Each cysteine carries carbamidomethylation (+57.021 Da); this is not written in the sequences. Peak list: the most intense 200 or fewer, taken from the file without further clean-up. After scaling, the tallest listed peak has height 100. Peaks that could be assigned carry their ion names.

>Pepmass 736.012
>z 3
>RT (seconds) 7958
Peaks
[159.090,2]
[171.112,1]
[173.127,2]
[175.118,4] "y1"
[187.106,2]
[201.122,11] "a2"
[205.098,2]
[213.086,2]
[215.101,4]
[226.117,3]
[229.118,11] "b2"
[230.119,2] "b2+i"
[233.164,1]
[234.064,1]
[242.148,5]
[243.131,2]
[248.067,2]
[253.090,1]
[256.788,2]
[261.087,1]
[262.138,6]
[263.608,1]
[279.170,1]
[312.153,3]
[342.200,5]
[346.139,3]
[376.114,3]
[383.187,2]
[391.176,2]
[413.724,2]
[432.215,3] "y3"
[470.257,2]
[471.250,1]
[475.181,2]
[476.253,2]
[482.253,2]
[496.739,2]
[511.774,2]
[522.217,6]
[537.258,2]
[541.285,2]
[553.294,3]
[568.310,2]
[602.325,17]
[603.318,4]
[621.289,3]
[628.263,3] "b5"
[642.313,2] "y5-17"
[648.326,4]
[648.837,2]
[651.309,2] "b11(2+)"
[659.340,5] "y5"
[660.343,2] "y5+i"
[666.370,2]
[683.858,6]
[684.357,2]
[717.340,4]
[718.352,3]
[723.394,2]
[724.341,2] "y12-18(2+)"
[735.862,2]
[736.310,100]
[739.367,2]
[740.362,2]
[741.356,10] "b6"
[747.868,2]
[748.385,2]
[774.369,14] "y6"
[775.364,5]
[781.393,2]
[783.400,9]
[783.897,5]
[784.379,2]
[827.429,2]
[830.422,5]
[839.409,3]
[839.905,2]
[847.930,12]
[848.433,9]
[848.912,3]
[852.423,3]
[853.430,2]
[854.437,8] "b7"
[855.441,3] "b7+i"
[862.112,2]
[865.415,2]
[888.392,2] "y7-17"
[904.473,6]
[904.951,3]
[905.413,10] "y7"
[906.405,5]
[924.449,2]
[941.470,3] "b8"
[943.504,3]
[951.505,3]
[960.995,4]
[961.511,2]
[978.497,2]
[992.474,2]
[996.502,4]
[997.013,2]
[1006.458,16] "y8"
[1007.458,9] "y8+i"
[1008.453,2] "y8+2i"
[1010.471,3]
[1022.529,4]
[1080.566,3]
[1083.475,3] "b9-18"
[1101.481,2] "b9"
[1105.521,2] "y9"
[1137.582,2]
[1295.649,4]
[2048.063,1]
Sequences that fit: {"DIFHDLISCVTMDNLQER": "99%"}
Modified residues: only the fixed ones | Elemental formula: C93H148N26O32S2 | Calculated mass: 2205.0194 Da | Share of listed intensity explained: 26% | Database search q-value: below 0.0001 | Order not fixed by the main ion series: D1-I2, F3-D5, N14-L15, Q16-E17
Further peaks fit a co-eluting peptide: DLLQPDVAVALLEAQAGTGHIIDPATSAR (4+, m/z 736.39): b3 342.200, b4 470.257, y6 602.325, b9 951.505

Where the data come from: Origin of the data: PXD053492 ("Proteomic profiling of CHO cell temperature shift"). The sample originates from Cricetulus griseus. Sample conditions: strain: CHO-K1 (monoclonal antibody producing); material: cells; medium: SFM-II; treatment: 37 °C (no shift). The digest was prepared with trypsin. Instrument: Orbitrap Eclipse (fragmentation by HCD).